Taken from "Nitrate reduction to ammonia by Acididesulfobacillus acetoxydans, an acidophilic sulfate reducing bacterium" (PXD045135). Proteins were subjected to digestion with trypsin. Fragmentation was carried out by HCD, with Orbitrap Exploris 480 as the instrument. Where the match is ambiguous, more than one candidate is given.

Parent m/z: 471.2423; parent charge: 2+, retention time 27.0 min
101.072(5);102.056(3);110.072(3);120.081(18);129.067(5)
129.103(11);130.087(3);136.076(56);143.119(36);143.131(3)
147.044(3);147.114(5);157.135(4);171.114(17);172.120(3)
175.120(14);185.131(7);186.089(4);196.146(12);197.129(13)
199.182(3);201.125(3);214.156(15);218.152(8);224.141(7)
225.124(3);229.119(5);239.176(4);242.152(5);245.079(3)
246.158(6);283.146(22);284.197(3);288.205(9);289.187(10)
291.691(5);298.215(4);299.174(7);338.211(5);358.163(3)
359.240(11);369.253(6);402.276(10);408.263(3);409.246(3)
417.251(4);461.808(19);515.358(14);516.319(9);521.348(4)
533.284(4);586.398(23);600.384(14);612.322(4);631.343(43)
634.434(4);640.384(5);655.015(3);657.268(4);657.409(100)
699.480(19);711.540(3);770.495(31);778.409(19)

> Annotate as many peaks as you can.
102.056: Imm-E, 120.081: Imm-F, 136.076: Imm-Y, 175.120: y1, 283.146: a2, 288.205: y2, 417.251: y3, 516.319: y4, 631.343: y5, 778.409: y6

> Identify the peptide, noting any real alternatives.
1. YFDVEIR, firm
Likely interfering peptide: GLIGQIIAR [z=2] - 171.114: b2, 246.158: y2, 284.197: b3, 359.240: y3, 600.384: y5, 657.409: y6, 770.495: y7